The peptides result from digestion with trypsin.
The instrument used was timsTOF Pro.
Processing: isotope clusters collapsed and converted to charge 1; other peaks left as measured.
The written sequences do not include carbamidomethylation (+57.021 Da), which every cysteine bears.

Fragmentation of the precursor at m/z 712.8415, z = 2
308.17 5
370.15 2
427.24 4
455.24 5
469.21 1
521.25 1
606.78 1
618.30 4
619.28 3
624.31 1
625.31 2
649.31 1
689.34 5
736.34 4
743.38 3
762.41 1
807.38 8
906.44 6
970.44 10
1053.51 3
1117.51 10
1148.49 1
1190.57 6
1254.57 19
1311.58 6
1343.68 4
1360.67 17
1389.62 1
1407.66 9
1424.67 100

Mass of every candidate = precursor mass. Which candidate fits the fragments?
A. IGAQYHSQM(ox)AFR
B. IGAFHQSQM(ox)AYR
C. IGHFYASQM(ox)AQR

IGHFYASQM(ox)AQR, option C.

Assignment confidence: secure, 99%
Peaks accounted for: 308.17: b3+ | 427.24: a4+ | 455.24: b4+ | 469.21: int. FYAS | 521.25: y4+ | 618.30: b5+ | 619.28: y10-NH3++ | 649.31: y5+ | 689.34: b6+ | 736.34: y6+ | 743.38: y7-CH4SO+ | 807.38: y7+ | 906.44: y8-CH4SO+ | 970.44: y8+ | 1053.51: y9-CH4SO+ | 1117.51: y9+ | 1190.57: y10-CH4SO+ | 1254.57: y10+ | 1311.58: y11+ | 1424.67: parent+